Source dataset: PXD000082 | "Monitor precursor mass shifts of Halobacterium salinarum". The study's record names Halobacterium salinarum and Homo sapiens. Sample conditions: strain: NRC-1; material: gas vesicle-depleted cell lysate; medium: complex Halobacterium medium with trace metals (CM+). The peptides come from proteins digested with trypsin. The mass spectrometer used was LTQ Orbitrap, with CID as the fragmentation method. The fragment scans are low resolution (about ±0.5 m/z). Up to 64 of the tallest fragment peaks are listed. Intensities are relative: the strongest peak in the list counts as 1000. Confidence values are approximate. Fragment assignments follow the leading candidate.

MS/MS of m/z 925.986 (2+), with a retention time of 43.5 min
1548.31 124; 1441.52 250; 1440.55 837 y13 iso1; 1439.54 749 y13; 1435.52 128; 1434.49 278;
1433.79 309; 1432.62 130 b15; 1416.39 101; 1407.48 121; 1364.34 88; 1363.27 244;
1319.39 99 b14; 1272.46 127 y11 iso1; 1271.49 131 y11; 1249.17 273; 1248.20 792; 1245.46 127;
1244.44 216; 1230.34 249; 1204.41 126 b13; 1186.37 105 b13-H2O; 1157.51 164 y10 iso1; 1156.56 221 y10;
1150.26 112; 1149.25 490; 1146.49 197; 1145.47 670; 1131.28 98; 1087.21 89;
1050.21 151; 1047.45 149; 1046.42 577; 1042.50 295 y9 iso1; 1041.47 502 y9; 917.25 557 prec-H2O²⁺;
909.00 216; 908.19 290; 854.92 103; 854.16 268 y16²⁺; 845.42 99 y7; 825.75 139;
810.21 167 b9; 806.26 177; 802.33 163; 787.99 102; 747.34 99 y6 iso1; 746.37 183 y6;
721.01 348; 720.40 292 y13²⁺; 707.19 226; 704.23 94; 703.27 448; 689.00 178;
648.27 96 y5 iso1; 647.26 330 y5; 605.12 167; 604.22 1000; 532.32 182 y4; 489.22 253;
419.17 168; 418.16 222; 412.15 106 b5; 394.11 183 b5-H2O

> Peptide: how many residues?
Residue count: 18.

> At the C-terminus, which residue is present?
R (arginine).

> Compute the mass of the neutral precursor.
Taking the proton mass 1.00728 off the m/z and then multiplying by 2 gives 1849.957 Da.

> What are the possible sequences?
GSGPLPADDPVVVDIFPR
Estimated confidence: 99%

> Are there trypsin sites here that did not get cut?
No.

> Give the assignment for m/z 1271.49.
The ion y11 gives the peak at m/z 1271.49; it corresponds to the last 11 residues (DDPVVVDIFPR), charge 1+.